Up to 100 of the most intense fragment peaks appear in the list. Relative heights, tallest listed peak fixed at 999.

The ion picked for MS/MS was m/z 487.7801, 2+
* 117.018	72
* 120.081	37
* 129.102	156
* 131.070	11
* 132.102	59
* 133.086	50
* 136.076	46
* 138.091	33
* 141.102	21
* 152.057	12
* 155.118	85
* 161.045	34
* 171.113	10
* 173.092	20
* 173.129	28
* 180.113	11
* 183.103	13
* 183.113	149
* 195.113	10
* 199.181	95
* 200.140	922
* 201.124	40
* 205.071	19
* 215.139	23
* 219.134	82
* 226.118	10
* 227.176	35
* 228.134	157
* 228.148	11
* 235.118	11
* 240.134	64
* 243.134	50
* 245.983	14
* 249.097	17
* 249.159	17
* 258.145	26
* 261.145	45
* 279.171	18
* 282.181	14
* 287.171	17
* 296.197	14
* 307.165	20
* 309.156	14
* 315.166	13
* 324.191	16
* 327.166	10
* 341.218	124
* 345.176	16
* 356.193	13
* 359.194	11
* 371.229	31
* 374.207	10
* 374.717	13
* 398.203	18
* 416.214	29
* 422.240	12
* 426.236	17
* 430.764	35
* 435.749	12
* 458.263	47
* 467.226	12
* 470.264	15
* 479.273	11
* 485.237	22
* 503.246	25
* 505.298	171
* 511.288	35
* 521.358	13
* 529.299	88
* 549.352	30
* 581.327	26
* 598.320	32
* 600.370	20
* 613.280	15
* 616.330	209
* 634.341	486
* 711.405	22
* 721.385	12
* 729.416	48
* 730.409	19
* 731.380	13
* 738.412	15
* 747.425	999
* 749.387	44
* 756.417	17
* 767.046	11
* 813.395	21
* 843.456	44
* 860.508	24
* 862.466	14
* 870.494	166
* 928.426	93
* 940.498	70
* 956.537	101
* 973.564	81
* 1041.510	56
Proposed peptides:
1. NLIEKSASL | very high
Matched intensity: 64% | Cleavages seen: 6 of 8 | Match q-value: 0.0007 | Neutral mass: 973.546 Da | Residues whose order the peaks leave open: K5-A7
Matched peaks:
- 132.102: y1
- 199.181: int(LI-28)
- 200.140: a2
- 201.124: y2-18
- 215.139: int(IE-28)
- 219.134: y2
- 227.176: int(LI)
- 228.134: b2
- 240.134: int(EK-18)
- 243.134: int(IE)
- 258.145: int(EK)
- 287.171: int(KSA)
- 324.191: b3-17
- 327.166: int(EKS-18)
- 341.218: b3
- 345.176: int(EKS)
- 359.194: y4-18
- 371.229: int(IEK)
- 374.207: int(KSAS)
- 416.214: int(EKSA)
- 458.263: int(IEKS)
- 470.264: b4
- 505.298: y5
- 581.327: b5-17
- 616.330: y6-18
- 634.341: y6
- 729.416: y7-18
- 738.412: b7-18
- 747.425: y7
- 843.456: b8
- 860.508: y8

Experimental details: The sample was prepared from Homo sapiens. Conditions of this sample: material: primary tumor tissue (colon); clinical group: colorectal signet ring cell carcinoma; extract: HLA class I peptides (W6/32 immunoprecipitation). No protease was added before measurement. Source instrument: Orbitrap Ascend.